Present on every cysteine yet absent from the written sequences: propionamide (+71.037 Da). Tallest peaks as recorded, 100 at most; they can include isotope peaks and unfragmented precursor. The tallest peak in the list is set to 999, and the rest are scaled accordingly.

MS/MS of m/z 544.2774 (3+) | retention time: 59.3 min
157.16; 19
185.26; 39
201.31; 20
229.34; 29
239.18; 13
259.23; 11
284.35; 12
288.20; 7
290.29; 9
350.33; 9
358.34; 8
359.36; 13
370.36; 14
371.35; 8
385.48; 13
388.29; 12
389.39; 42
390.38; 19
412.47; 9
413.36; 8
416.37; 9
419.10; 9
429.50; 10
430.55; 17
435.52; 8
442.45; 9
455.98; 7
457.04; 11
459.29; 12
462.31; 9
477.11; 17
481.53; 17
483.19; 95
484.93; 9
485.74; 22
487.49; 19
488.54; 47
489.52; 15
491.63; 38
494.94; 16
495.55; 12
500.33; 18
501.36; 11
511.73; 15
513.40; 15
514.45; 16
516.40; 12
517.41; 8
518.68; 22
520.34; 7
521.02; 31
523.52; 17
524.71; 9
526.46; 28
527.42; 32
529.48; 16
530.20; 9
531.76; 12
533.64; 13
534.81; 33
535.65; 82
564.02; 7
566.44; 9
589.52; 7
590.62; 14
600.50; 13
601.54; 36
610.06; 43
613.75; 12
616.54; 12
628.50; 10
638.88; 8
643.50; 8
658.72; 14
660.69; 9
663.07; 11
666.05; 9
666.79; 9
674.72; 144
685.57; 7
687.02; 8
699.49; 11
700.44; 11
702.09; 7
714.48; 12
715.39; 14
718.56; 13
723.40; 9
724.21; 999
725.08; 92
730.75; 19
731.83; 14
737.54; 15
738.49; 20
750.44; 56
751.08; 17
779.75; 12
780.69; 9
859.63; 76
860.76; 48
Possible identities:
* AIVEDDEKDGDKIAI | 99%
PTMs: none
Error: +0.4 ppm
Intensity explained: 50%
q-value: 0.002
Protein match: Protein phosphatase 1 regulatory subunit 17 (PPP1R17, O96001)
Residues: 141-155
Neutral mass: 1629.810 Da
Identified fragments: [(859.63, "y8"), (610.06, "y11++"), (674.72, "y12++"), (724.21, "y13++"), (483.19, "y13+++"), (750.44, "b14++"), (485.74, "y9-H2O++"), (860.76, "y8 iso1")]

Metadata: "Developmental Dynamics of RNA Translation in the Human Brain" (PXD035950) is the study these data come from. The sample was taken from Homo sapiens. Sample details: material: neurons. Proteins were proteolysed with trypsin. Mass spectrometer: LTQ Orbitrap Velos. Fragmentation method: CID. Fragment masses are of low resolution, good to about 0.5 m/z.